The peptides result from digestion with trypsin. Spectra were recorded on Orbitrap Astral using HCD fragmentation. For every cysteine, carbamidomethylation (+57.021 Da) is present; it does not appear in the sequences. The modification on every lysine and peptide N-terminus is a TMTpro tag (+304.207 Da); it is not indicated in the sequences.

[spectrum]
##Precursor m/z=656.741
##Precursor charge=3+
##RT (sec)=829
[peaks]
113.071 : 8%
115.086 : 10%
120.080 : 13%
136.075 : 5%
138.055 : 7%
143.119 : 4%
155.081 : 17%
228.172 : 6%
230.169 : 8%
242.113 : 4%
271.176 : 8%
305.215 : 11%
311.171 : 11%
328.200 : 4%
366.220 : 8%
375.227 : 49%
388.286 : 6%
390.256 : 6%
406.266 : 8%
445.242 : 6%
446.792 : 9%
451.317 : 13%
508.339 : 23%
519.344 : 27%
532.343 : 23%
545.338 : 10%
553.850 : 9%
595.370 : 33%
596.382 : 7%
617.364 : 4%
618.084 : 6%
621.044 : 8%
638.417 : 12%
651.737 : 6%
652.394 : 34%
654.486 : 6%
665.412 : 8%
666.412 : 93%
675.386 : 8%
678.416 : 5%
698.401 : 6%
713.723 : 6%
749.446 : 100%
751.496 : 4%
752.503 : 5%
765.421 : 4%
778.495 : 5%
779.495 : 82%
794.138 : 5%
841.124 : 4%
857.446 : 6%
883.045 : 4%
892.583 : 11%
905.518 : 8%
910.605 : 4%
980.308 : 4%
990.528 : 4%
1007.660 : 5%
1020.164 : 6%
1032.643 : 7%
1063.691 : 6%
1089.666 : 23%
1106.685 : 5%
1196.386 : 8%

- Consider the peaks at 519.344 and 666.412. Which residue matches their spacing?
  Delta = 147.068; match: phenylalanine (F) (residue mass 147.068).

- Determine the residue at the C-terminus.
  K, that is, lysine.

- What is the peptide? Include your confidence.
  TLFILR(+0.98)GLPGSGK
P(correct): 90%

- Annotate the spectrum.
  Imm-F (120.08), PG internal (155.08), PGS internal (242.11), LR(+0.98) internal (271.18), tag ion (305.22), LR(+0.98)G internal (328.20), y_5-H2O^2+ (366.22), y_5^2+ (375.23), b_1 (406.27), y_1 (451.32), y_2 (508.34), b_2 (519.34), b_7-NH3^2+ (545.34), b_7^2+ (553.85), y_3 (595.37), a_3 (638.42), y_4 (652.39), b_3 (666.41), b_10-H2O^2+ (678.42), y_5 (749.45), a_4 (751.50), b_4 (779.50), b_5 (892.58), b_6-NH3 (1032.64), b_7-NH3 (1089.67), b_7 (1106.69)

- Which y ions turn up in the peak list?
  y1, y2, y3, y4 and y5.

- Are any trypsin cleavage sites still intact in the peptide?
  None present.

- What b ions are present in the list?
  b1, b2, b3, b4, b5 and b7.